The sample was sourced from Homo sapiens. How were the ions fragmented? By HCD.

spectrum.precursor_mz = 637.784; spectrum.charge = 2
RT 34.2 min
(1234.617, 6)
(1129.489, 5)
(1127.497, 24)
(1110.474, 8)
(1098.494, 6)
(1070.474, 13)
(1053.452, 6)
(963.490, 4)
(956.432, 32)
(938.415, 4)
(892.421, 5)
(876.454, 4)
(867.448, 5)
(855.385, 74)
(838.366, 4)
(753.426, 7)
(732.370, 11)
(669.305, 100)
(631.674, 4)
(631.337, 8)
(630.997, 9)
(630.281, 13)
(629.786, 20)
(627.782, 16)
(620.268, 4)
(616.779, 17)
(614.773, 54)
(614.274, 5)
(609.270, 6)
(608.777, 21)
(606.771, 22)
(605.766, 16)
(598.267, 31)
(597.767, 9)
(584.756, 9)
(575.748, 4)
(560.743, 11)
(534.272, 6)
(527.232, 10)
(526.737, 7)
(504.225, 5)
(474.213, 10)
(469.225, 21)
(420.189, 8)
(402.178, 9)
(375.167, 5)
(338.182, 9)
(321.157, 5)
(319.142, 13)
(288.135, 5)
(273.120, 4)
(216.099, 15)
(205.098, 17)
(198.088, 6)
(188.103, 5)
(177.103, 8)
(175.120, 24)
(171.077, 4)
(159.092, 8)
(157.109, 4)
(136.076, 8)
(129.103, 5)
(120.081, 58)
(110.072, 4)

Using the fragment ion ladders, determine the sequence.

The neutral mass is 1273.553 Da for the 2+ precursor at m/z 637.784.

Take water plus a proton (19.018) as the start and read the y series from the C-terminus:
y1 175.120: +156.102 = R
y2 338.182: +163.062 = Y
y3 469.225: +131.043 = M
y4 598.267: +129.042 = E
y5 669.305: +71.038 = A
y6 855.385: +186.080 = W
y7 956.432: +101.047 = T
y8 1070.474: +114.042 = N
y9 1127.497: +57.023 = G
Difference between MH+ and the last y ion: 147.06 = F

Here is the b series, read from the N-terminus and starting from a proton (1.007):
b2 205.098: +204.091 = maybe F + G; order not shown
b3 319.142: +114.044 = N
b4 420.189: +101.047 = T

So the match is FGNTWAEMYR, and its mass works out to 1273.555 Da.

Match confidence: secure
Peak annotations:
Imm-F	120.081
Imm-Y	136.076
y1-H2O	157.109
Imm-W	159.092
y1	175.120
a2	177.103
NT-CO internal	188.103
NT-H2O internal	198.088
b2	205.098
NT internal	216.099
GNT internal	273.120
TW internal	288.135
b3	319.142
y2-NH3	321.157
y2	338.182
b4-H2O	402.178
b4	420.189
y3	469.225
y8-H2O^2	526.737
y8-NH3^2	527.232
y4	598.267
y5	669.305
y6	855.385
y7-H2O	938.415
y7	956.432
y8-NH3	1053.452
y8	1070.474
y9-NH3	1110.474
y9	1127.497